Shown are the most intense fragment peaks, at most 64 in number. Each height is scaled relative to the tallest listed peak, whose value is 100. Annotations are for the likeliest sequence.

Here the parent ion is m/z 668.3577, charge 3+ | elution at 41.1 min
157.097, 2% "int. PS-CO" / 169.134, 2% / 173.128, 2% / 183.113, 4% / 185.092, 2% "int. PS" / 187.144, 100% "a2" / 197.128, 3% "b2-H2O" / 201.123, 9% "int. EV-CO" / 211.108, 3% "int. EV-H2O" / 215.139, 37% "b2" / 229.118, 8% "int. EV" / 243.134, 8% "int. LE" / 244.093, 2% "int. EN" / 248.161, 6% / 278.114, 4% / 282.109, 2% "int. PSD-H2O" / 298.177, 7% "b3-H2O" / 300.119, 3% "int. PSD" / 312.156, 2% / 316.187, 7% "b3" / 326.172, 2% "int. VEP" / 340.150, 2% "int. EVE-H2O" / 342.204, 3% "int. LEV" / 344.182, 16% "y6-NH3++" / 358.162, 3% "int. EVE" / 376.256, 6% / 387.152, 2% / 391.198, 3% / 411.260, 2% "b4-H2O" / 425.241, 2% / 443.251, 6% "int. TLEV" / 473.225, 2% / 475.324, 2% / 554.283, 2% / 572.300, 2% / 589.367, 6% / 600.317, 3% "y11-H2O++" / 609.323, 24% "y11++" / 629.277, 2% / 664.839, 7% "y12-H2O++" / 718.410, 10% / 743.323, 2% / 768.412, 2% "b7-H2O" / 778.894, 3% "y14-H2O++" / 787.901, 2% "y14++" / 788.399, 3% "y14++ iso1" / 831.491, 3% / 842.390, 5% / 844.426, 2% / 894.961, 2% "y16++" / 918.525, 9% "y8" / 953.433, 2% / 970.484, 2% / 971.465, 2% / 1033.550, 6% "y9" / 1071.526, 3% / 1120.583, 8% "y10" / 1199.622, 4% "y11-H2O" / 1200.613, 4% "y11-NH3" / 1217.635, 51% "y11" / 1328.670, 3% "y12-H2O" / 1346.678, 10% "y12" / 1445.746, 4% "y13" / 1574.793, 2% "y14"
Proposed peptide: TITLEVEPSDTIENVKSK
P(correct): 99%
PTMs: none
Elemental formula: C86H147N21O33
Theoretical neutral mass: 2002.0470 Da
Error: +2.1 ppm
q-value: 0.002
Neutral mass: 2002.051 Da
Residues whose order the peaks leave open: T1-I2, T11-K18

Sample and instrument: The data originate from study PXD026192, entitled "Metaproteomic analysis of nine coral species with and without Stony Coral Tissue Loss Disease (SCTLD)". Conditions of this sample: organism: Dichocoenia stokesii; material: coral nubbin (tissue with skeleton). Cleavage enzyme: trypsin. Instrument of acquisition: Orbitrap Fusion Lumos.